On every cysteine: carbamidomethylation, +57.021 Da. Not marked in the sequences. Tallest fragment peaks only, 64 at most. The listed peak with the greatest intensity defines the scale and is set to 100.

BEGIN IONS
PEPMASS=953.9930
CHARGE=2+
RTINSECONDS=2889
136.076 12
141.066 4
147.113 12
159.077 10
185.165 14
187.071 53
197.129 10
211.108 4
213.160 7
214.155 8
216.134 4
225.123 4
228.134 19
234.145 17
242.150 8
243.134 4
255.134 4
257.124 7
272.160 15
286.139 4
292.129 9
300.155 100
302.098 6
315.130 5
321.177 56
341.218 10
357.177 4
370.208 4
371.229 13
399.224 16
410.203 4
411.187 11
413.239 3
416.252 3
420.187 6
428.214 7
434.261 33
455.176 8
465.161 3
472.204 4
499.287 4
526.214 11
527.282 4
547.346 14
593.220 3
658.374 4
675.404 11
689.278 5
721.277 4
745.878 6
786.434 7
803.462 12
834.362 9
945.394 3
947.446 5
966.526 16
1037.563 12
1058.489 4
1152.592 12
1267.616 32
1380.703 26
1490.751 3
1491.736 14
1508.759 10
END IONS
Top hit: GELVQLDDAYQQIISSK, probability 99%
Modified residues: none
Formula: C83H135N21O30
Theoretical neutral mass: 1905.9684 Da
Error: +1.6 ppm
Share of listed intensity explained: 86%
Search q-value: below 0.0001
From protein: 33 kDa chaperonin (hslO, B6EGP6)
Taxon: Aliivibrio salmonicida
Assignments: 136.076 = imm Y, 147.113 = y1, 159.077 = a2, 185.165 = int(LV-CO), 187.071 = b2, 213.160 = int(LV), 214.155 = int(QL-CO), 216.134 = y2-H2O, 225.123 = int(EL-H2O), 228.134 = int(VQ), 234.145 = y2, 242.150 = int(QL), 243.134 = int(EL), 257.124 = int(QQ), 272.160 = a3, 292.129 = int(YQ), 300.155 = b3, 302.098 = int(DDA), 321.177 = y3, 341.218 = int(LVQ), 357.177 = int(QLD), 370.208 = int(QQI), 371.229 = a4, 399.224 = b4, 416.252 = y4-H2O, 420.187 = int(YQQ), 434.261 = y4, 465.161 = int(DDAY), 472.204 = int(QLDD), 499.287 = a5, 527.282 = b5, 547.346 = y5, 658.374 = y6-NH3, 675.404 = y6, 745.878 = y13-H2O(2+), 786.434 = y7-NH3, 803.462 = y7, 966.526 = y8, 1037.563 = y9, 1152.592 = y10, 1267.616 = y11, 1380.703 = y12, 1490.751 = y13-H2O, 1491.736 = y13-NH3, 1508.759 = y13

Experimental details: The sample was prepared from Aliivibrio salmonicida LFI1238. Recorded for this sample: strain: LFI1238; medium: minimal medium with 1% beta-chitin as sole carbon source; time: mid-exponential phase. Proteins were subjected to digestion with trypsin. Spectra were recorded on Q Exactive using HCD fragmentation.